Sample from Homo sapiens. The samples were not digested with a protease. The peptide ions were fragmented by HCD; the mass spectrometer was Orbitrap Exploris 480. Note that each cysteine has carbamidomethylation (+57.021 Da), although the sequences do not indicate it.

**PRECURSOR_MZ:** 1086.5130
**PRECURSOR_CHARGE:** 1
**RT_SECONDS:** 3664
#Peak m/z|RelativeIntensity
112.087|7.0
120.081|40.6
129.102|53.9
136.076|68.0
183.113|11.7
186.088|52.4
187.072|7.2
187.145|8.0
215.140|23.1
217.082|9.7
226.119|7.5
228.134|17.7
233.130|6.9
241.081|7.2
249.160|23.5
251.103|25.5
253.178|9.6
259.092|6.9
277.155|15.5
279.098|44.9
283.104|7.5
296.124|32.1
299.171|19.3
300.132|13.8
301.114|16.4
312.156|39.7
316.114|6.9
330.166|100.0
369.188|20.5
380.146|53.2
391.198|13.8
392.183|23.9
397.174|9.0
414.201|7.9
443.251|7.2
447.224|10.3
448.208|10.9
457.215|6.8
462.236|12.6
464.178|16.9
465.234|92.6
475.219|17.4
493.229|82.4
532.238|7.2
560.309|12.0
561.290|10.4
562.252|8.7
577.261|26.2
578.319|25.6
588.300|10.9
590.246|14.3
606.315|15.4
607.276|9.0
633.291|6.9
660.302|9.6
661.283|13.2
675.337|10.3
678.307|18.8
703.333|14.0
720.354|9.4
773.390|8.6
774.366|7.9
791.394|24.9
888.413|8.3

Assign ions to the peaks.
330.166 b3 | 465.234 a4 | 493.229 b4 | 136.076 Imm-Y | 380.146 int(TDY) | 296.124 y2 | 577.261 y5-NH3 | 578.319 a5 | 791.394 b7 | 392.183 int(DYI) | 215.140 b2 | 299.171 int(INA) | 475.219 b4-H2O | 464.178 y4-NH3 | 606.315 b5 | 703.333 b6-NH3 | 300.132 int(NAN) | 391.198 int(YIN) | 462.236 int(YINA) | 588.300 b5-H2O | 720.354 b6 | 773.390 b7-H2O | 888.413 b8-NH3 | 187.145 a2 | 774.366 b7-NH3

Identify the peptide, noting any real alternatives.
LTDYINANY
P(correct): 0.99

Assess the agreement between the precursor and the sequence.
That is an error of +2.6 ppm, since the calculated m/z is 1086.5102.